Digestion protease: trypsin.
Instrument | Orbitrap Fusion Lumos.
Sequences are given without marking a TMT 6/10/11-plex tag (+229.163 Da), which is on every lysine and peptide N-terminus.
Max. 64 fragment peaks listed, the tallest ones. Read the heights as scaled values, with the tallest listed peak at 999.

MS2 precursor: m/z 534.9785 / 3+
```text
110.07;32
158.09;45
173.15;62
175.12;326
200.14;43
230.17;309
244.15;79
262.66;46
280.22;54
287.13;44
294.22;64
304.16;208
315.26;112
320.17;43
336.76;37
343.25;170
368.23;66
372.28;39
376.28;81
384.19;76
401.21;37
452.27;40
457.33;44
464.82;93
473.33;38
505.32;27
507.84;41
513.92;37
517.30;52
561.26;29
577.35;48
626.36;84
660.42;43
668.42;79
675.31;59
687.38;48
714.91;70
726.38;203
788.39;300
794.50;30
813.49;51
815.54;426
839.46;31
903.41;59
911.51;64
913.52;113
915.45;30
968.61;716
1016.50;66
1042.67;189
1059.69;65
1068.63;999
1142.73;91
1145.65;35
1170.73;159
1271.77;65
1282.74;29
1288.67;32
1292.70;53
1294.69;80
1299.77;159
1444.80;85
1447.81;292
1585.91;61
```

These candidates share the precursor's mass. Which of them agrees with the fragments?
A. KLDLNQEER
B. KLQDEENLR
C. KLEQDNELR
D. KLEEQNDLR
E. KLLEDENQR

Selected: A, KLDLNQEER. Match counts for b and y ions: 14 for A, 5 for B, 5 for C, 5 for D and 5 for E.

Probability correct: 99%
Fragment ions: 175.12 = y1 +R, 304.16 = y2 +E, 561.26 = y4 +QE, 675.31 = y5 +N, 788.39 = y6 +L, 903.41 = y7 +D, 1016.50 = y8 +L, 294.22 = b1^2+ +K, 815.54 = b3 +LD, 464.82 = b4^2+ +L, 1042.67 = b5 +N, 1170.73 = b6 +Q, 1299.77 = b7 +E, 714.91 = b8^2+ +E, 158.09 = y1-NH3, 287.13 = y2-NH3, 577.35 = b6-NH3^2+, 1282.74 = b7-NH3, 1142.73 = a6, 1271.77 = a7, 230.17 = cleaved tag